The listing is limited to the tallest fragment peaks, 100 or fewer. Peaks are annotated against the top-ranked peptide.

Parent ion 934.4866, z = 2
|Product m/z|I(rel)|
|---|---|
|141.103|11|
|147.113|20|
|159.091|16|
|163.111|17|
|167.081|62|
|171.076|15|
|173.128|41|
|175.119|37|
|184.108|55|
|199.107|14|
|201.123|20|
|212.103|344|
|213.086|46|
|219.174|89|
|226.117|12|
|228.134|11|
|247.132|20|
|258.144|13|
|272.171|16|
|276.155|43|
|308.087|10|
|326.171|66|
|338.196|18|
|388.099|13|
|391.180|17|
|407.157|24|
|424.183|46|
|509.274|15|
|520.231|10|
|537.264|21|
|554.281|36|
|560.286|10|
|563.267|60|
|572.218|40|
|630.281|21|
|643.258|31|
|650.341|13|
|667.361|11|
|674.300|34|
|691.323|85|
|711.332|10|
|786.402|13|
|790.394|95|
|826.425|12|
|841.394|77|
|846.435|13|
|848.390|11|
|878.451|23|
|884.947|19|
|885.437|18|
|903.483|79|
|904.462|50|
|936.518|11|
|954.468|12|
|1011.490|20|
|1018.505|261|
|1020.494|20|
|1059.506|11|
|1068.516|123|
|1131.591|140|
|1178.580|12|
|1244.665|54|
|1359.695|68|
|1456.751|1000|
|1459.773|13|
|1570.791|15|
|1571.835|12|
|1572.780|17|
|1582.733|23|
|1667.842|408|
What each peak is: {"y1": 147.11, "a2": 173.13, "PN-28 internal": 184.11, "TP internal": 199.11, "b2": 201.12, "PN internal": 212.10, "PD internal": 213.09, "VQ internal": 228.13, "y2-18": 258.14, "y2": 276.16, "PDL internal": 326.17, "y3": 391.18, "PNPD internal": 424.18, "b5": 509.27, "PNPDL internal": 537.26, "PDLLD internal": 554.28, "y5": 563.27, "PDLLDL internal": 667.36, "y6-17": 674.30, "y6": 691.32, "y7": 790.39, "y16^2+": 884.95, "y8": 903.48, "y9": 1018.51, "y10": 1131.59, "y11": 1244.67, "y12": 1359.70, "y13": 1456.75, "b14-18": 1459.77, "y14": 1570.79, "y15": 1667.84}
Shortlist: {"VTPNPDLLDLVQTADEK": 0.99}
Chemical formula: C81H134N20O30; Monoisotopic mass: 1866.9575 Da; Error: +0.6 ppm; Share of listed intensity explained: 76%; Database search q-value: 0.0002; Protein's organism: Homo sapiens; Precursor neutral mass: 1866.959 Da; Stretches of unproven order: T13-A14

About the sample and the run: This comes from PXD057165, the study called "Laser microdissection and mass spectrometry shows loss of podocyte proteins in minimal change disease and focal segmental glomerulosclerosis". Biological source: Homo sapiens. Experimental condition: material: kidney glomeruli (laser-microdissected, FFPE biopsy); clinical group: primary focal segmental glomerulosclerosis. Proteins were proteolysed with trypsin. Instrument | Q Exactive.